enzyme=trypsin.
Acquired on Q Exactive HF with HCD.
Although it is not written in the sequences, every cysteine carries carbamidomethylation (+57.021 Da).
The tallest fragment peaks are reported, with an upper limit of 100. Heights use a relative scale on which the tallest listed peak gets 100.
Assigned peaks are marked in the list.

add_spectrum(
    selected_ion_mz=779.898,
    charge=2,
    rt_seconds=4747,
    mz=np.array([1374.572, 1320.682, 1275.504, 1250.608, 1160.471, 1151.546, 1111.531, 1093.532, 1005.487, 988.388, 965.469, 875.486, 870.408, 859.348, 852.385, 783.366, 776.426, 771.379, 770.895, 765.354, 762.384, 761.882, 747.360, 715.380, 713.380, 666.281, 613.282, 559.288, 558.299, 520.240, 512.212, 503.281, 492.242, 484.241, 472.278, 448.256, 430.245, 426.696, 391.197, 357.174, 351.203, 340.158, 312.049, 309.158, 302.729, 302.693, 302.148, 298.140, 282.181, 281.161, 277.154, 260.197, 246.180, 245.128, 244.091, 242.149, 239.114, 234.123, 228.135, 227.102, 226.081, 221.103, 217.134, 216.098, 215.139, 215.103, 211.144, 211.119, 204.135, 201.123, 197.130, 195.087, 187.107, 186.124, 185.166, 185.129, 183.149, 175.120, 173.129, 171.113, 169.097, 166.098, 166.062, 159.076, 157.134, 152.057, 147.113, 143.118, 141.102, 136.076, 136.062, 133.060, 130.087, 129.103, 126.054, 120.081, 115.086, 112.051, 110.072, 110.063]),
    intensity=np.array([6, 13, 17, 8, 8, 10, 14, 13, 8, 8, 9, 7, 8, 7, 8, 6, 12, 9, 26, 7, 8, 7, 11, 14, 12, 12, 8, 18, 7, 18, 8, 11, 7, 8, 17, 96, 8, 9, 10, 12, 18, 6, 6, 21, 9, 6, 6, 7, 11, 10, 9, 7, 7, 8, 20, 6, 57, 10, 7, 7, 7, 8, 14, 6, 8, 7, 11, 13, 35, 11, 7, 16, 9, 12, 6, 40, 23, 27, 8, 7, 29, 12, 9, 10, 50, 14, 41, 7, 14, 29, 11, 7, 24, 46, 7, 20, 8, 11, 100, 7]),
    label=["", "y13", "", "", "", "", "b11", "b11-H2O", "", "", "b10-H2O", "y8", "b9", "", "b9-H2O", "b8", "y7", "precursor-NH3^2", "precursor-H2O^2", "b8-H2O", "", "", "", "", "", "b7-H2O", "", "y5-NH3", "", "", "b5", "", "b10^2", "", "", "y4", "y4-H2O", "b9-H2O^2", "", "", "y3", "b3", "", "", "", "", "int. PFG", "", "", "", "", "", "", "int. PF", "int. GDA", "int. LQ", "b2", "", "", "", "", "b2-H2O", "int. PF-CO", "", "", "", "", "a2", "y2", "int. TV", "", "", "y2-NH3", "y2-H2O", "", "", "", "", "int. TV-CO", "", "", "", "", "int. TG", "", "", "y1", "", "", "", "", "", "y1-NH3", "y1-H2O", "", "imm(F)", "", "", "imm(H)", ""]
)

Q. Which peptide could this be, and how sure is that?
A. HTTGDATVSLQPFGK (prob. 99%)

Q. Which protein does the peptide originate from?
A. Neuroglian (sax-7, Q53U87, Caenorhabditis elegans), residues 708 to 722.

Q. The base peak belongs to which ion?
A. The ion imm(H) gives the peak at m/z 110.072; it corresponds to the immonium ion of histidine.

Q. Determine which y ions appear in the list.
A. y1, y2, y3, y4, y7, y8 and y13.